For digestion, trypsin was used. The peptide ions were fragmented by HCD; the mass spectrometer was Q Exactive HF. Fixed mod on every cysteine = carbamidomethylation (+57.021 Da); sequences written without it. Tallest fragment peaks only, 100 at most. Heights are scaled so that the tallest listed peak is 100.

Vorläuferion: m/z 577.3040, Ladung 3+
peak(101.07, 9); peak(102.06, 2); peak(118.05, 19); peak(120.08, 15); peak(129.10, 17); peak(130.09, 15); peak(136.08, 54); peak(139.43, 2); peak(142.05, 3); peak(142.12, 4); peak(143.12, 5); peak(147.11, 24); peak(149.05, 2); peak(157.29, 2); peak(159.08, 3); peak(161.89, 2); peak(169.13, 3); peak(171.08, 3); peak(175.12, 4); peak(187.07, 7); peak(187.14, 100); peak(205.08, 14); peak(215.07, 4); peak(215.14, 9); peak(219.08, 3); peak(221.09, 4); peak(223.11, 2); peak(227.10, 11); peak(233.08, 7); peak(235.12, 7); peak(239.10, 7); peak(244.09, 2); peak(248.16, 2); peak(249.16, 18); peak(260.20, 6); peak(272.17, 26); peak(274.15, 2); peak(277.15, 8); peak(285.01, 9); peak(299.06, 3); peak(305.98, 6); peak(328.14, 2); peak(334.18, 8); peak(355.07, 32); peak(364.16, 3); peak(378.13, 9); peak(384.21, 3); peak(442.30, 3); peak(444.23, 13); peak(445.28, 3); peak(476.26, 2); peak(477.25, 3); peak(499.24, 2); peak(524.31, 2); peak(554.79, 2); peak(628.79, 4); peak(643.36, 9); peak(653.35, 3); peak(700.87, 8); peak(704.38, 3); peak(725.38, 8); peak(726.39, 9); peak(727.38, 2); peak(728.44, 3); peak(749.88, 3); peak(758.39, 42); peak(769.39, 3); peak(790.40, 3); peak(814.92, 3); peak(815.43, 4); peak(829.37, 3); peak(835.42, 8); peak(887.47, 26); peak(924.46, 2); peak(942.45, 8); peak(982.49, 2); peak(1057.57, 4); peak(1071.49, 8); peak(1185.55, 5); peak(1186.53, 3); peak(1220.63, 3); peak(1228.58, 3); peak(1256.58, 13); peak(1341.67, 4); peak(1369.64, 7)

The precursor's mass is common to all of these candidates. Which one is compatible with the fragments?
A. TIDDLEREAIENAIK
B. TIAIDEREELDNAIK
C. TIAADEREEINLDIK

Option A. Matching the b and y ions to the spectrum gives 8 for A, 6 for B and 5 for C.

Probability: 99%
Peak annotations: 102.06 imm(E), 129.10 y1-H2O, 130.09 y1-NH3, 147.11 y1, 187.14 a2, 215.14 b2, 260.20 y2, 445.28 y4, 643.36 y11^2, 700.87 y12^2, 749.88 y13-NH3^2, 758.39 y13^2, 814.92 y14^2, 815.43 y14^2 13C